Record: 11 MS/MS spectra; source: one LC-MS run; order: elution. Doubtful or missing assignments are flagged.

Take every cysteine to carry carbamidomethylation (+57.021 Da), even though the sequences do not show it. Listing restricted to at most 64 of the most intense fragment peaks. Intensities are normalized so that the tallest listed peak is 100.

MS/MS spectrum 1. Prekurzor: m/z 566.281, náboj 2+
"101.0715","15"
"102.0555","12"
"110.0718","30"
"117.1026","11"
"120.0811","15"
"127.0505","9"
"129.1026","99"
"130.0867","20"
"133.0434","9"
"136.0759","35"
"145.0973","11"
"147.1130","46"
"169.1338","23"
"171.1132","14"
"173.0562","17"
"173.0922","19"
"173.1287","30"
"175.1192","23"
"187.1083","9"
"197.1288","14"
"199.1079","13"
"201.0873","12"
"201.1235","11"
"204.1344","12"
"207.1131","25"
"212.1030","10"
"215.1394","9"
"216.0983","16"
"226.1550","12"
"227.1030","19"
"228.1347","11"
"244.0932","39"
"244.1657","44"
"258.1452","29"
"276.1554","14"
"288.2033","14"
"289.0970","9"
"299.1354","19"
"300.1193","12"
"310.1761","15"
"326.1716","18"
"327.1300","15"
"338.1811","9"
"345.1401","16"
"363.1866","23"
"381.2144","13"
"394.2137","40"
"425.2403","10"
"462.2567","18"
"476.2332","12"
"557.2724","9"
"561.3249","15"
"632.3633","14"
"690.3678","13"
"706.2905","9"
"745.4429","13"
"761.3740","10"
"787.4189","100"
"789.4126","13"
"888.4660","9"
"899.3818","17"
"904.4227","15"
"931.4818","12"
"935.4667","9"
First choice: not identified
Observed mass: 1130.547 Da

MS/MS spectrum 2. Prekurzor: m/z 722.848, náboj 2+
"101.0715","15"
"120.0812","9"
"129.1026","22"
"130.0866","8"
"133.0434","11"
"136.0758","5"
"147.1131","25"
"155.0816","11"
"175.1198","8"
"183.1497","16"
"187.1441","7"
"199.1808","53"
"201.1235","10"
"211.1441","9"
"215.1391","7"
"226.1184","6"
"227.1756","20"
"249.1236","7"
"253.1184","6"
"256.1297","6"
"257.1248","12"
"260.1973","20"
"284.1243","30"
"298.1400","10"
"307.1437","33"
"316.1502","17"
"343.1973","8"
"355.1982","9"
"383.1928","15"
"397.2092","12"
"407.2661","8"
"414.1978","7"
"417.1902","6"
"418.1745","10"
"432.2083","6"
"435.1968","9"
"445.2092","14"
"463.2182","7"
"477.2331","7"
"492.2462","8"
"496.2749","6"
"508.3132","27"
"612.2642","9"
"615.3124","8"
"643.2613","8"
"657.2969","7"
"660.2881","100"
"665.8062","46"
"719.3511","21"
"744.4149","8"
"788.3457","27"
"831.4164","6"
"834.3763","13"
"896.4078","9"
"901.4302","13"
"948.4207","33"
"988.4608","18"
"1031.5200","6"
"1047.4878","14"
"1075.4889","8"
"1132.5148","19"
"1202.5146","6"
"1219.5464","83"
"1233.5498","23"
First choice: LPGEVNDGDIQCK [likely, 75%]
Observed mass: 1443.681 Da
Ion assignments: 101.0715 imm. Q | 129.1026 y1-H2O | 130.0866 y1-NH3 | 133.0434 imm. C(cam) | 147.1131 y1 | 183.1497 a2 | 211.1441 b2 | 307.1437 y2 | 397.2092 b4 | 417.1902 y3-H2O | 418.1745 y3-NH3 | 435.1968 y3 | 496.2749 b5 | 657.2969 y12-H2O^2

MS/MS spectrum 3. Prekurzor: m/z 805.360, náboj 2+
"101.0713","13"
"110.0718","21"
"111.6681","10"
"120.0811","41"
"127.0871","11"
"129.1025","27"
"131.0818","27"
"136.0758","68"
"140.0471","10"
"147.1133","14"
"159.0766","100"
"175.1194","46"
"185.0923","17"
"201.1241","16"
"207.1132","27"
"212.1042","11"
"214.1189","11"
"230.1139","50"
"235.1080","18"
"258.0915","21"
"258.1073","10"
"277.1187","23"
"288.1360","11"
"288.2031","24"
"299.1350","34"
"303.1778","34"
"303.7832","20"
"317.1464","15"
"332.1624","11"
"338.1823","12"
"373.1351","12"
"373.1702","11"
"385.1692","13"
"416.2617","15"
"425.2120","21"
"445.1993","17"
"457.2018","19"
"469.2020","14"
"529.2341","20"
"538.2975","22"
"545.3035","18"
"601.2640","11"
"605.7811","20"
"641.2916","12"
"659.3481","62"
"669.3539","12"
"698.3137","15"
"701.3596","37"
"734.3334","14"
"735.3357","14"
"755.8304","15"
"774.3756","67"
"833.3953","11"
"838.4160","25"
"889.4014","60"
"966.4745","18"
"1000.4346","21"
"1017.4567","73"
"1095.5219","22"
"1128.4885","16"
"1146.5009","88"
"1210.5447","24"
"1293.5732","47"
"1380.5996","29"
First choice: VDNADEQHYLSYR [very likely, 90%]
Modified residues: none
Calculated monoisotopic mass: 1608.7168 Da
Intensity explained: 24%
Observed mass: 1608.705 Da
Residues whose order the peaks leave open: none
Ion assignments: 101.0713 imm. Q | 110.0718 imm. H | 136.0758 imm. Y | 175.1194 y1 | 338.1823 y2 | 373.1351 DEQ internal | 425.2120 y3 | 538.2975 y4 | 605.7811 y9^2 | 641.2916 y10^2 | 698.3137 y11^2 | 701.3596 y5 | 755.8304 y12^2 | 838.4160 y6 | 966.4745 y7 | 1095.5219 y8 | 1210.5447 y9

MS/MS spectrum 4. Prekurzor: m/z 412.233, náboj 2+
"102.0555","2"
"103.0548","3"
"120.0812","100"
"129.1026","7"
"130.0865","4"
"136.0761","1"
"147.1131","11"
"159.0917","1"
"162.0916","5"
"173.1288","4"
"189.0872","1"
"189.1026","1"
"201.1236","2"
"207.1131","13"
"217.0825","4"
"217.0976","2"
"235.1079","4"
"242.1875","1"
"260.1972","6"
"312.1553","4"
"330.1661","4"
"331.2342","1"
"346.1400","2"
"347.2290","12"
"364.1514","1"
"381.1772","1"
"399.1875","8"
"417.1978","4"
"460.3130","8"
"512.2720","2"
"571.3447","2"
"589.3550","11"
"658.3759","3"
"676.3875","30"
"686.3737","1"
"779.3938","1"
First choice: FSELVTK [likely, 80%]
Observed mass: 822.451 Da
Ion assignments: 102.0555 imm. E | 120.0812 imm. F | 129.1026 y1-H2O | 130.0865 y1-NH3 | 147.1131 y1 | 173.1288 VT-CO internal | 189.0872 SE-CO internal | 201.1236 VT internal | 207.1131 a2 | 217.0825 SE internal | 217.0976 b2-H2O | 235.1079 b2 | 312.1553 SEL-H2O internal | 330.1661 SEL internal | 346.1400 b3-H2O | 347.2290 y3 | 364.1514 b3 | 460.3130 y4 | 571.3447 y5-H2O | 589.3550 y5 | 658.3759 y6-H2O | 676.3875 y6

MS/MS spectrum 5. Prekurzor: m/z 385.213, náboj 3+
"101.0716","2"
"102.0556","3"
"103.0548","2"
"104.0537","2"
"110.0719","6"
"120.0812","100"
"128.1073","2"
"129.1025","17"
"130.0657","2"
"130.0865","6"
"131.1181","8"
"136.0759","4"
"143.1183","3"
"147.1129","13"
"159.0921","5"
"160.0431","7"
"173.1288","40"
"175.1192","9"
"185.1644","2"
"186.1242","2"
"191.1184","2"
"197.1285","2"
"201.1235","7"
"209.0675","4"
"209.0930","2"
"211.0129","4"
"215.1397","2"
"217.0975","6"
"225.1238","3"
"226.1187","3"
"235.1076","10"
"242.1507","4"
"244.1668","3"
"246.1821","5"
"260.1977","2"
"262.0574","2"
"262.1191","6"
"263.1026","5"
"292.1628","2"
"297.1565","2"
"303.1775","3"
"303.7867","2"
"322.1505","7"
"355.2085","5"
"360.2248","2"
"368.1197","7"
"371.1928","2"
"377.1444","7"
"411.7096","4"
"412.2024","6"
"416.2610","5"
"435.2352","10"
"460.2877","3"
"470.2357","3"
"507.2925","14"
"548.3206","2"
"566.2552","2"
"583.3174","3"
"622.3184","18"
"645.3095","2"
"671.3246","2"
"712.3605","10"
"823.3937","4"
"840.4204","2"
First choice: SLLQELDHAK [near certain, 99%]
Modified residues: none
Calculated monoisotopic mass: 1152.6139 Da
Intensity explained: 31%
Observed mass: 1152.617 Da
Residues whose order the peaks leave open: S1-L2, H8-A9
Ion assignments: 101.0716 imm. Q | 102.0556 imm. E | 110.0719 imm. H | 129.1025 y1-H2O | 130.0865 y1-NH3 | 147.1129 y1 | 173.1288 a2 | 201.1235 b2 | 292.1628 y5^2 | 355.2085 y3 | 371.1928 LQE internal | 411.7096 y7-H2O^2 | 412.2024 y7-NH3^2 | 470.2357 y4 | 583.3174 y5 | 712.3605 y6 | 823.3937 y7-NH3 | 840.4204 y7

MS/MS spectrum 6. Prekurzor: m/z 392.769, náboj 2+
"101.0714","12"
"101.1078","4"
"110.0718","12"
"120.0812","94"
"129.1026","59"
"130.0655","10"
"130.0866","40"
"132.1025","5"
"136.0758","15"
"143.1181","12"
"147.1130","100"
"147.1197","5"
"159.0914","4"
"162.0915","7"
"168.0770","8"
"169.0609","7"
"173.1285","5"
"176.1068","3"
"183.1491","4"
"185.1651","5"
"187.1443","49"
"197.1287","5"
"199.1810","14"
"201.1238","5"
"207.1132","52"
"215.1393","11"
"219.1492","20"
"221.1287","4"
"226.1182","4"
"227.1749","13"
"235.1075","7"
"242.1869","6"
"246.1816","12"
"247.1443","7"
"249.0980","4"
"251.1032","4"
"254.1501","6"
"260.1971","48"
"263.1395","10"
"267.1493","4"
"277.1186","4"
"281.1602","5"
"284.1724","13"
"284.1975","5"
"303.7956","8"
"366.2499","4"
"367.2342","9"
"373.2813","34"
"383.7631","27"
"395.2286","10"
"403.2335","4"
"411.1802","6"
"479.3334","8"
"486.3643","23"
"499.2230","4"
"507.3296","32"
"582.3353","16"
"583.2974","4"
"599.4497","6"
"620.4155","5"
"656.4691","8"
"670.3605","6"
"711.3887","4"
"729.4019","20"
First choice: QGLLLLK [near certain, 99%]
Modified residues: none
Calculated monoisotopic mass: 783.5218 Da
Intensity explained: 46%
Observed mass: 783.523 Da
Residues whose order the peaks leave open: none
Ion assignments: 101.0714 a1 | 101.1078 imm. K | 129.1026 y1-H2O | 130.0866 y1-NH3 | 147.1130 y1 | 168.0770 b2-H2O | 169.0609 b2-NH3 | 242.1869 y2-H2O | 260.1971 y2 | 281.1602 b3-H2O | 284.1975 GLL internal | 373.2813 y3 | 383.7631 precursor-H2O^2 | 395.2286 b4-NH3 | 486.3643 y4 | 507.3296 b5-H2O | 599.4497 y5 | 620.4155 b6-H2O | 656.4691 y6

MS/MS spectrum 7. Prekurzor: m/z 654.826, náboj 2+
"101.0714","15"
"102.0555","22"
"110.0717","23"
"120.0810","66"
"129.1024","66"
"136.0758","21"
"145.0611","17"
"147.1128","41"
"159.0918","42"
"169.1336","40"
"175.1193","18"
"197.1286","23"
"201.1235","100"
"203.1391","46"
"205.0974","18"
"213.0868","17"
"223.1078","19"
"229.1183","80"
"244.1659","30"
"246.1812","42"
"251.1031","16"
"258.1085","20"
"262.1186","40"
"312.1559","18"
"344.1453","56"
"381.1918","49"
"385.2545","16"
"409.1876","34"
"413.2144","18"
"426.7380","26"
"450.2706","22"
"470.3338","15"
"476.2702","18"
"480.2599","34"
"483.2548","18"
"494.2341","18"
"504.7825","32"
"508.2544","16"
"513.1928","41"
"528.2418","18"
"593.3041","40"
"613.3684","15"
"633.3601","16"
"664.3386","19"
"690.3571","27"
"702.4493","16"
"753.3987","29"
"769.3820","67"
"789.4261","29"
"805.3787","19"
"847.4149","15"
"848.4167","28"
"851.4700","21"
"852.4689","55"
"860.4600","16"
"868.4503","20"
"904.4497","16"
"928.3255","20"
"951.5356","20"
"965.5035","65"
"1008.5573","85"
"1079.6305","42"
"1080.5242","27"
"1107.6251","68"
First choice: unknown
Observed mass: 1307.637 Da

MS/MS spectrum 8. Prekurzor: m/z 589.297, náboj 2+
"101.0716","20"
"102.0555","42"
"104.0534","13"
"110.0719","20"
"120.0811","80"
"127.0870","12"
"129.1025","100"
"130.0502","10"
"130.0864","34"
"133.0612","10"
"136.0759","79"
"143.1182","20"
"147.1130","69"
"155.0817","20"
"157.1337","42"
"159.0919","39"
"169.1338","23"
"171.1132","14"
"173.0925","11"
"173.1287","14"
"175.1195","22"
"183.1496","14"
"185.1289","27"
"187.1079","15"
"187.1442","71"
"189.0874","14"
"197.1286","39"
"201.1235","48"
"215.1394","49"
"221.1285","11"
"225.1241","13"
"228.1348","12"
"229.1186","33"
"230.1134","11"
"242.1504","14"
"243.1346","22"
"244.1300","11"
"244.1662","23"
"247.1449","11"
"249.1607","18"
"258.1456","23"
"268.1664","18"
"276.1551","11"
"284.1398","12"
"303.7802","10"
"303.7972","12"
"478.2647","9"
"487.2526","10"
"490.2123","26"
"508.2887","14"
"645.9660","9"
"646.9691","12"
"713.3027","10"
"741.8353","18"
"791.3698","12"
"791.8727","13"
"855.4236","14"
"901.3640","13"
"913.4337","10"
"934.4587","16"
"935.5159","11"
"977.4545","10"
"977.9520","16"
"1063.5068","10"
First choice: no confident match
Observed mass: 1176.579 Da

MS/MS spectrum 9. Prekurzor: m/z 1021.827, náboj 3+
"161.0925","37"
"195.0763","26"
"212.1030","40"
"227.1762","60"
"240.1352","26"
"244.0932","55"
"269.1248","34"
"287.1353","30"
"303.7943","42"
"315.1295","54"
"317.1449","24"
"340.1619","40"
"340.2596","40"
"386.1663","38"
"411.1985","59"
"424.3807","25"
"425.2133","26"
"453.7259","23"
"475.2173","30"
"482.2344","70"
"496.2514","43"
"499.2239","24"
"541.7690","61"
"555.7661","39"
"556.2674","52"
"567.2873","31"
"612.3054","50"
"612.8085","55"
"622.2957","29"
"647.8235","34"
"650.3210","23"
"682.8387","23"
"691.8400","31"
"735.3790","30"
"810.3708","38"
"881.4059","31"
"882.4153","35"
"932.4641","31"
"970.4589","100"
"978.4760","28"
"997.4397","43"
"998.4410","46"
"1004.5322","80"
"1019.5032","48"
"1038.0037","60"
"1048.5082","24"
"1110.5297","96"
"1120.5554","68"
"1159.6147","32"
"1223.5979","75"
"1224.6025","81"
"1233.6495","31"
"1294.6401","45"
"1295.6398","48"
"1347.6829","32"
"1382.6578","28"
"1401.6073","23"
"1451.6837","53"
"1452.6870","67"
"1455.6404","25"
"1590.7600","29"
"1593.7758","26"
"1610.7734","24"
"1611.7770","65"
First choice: unassigned
Observed mass: 3062.459 Da

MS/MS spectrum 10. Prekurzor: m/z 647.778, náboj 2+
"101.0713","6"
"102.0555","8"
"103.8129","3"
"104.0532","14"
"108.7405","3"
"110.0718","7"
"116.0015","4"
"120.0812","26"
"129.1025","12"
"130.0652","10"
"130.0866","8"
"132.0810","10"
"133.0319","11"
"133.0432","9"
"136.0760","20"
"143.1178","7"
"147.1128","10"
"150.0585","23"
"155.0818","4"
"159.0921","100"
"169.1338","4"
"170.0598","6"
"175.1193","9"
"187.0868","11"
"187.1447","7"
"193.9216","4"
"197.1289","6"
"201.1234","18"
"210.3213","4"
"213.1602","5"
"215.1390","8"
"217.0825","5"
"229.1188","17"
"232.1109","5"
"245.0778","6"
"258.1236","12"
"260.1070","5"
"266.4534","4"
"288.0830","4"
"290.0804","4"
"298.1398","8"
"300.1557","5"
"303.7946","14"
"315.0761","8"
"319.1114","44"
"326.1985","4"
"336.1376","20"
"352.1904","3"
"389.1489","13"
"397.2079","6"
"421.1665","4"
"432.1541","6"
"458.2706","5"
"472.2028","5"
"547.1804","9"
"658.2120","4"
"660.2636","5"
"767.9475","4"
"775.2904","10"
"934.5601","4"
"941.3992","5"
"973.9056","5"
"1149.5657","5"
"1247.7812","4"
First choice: unidentified
Observed mass: 1293.541 Da

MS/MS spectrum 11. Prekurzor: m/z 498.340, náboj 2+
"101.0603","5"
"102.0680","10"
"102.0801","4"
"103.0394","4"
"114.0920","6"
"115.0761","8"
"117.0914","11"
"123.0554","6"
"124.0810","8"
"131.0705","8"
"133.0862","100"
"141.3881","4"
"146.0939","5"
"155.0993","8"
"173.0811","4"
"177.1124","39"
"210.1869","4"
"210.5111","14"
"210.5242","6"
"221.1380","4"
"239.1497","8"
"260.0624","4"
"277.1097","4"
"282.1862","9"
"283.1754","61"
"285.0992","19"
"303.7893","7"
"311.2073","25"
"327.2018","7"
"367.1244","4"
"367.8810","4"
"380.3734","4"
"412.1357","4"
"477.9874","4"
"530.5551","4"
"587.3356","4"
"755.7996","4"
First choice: none found
Observed mass: 994.665 Da

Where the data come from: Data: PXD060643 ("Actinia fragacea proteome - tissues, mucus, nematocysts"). Taxon: Actinia fragacea. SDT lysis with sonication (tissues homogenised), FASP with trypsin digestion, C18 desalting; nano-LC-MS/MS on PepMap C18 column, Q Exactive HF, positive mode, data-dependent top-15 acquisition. The protease here was trypsin. Measured on Q Exactive HF (HCD).